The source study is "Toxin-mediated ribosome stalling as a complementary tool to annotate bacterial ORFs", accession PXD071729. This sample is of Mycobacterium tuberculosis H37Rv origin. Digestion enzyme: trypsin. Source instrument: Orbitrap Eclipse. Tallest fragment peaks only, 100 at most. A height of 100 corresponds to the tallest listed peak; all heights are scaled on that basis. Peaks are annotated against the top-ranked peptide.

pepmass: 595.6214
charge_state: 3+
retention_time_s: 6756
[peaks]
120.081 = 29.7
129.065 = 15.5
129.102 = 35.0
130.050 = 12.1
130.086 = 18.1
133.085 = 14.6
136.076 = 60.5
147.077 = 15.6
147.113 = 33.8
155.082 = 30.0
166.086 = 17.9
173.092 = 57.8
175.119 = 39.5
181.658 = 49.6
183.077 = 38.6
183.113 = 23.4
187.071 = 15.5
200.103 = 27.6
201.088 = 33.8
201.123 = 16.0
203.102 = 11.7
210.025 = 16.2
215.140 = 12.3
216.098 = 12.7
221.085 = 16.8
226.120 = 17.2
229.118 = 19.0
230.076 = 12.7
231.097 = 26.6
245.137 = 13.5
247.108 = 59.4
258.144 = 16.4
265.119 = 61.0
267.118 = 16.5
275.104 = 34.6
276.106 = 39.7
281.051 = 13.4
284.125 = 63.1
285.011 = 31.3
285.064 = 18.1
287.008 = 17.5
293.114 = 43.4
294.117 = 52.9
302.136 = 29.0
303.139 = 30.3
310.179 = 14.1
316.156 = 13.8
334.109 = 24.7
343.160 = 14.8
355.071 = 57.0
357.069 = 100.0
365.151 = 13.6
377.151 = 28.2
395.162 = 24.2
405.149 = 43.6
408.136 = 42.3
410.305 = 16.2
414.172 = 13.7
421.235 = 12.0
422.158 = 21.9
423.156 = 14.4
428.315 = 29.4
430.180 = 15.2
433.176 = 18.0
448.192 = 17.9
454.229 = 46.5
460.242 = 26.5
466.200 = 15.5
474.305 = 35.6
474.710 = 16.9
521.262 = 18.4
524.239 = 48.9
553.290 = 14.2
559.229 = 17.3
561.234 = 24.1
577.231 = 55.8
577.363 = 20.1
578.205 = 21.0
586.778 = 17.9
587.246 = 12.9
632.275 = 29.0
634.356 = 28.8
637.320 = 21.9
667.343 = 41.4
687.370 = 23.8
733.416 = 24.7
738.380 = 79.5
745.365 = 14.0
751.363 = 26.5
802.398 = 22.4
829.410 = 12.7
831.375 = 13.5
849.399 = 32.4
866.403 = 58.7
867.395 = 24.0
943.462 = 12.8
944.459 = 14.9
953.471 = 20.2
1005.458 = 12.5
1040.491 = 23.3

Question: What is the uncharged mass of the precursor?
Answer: First m/z − 1.00728, then × 3: 1783.842 Da.

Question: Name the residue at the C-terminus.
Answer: Lysine, written K.

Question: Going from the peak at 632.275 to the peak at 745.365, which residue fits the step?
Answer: Subtraction gives 113.090, which matches the residue mass of leucine or isoleucine (L/I) (113.084).

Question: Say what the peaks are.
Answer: y7 at 738.380; imm Y at 136.076; y4 at 454.229; y6 at 667.343; b2-NH3 at 183.077; y1-H2O at 129.102; y1 at 147.113; y8-NH3 at 849.399; b6 at 632.275; b2 at 200.103; b5 at 561.234; y10 at 1040.491; y9 at 953.471; y1-NH3 at 130.086; y2-NH3²⁺ at 147.077; y5 at 553.290; y2 at 310.179; b7 at 745.365

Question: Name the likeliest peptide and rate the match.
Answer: AQVM[+15.9949]DALSSQANVSGYK
Reliability: 0.99

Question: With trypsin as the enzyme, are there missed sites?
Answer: No missed sites.

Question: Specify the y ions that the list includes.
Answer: y1, y2, y4, y5, y6, y7, y9 and y10.

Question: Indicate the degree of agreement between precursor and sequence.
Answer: Theory gives m/z 595.6210; the error is then +0.7 ppm.

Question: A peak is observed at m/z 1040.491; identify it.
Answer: The ion y10 gives the peak at m/z 1040.491; it corresponds to the last 10 residues (SSQANVSGYK), charge 1+.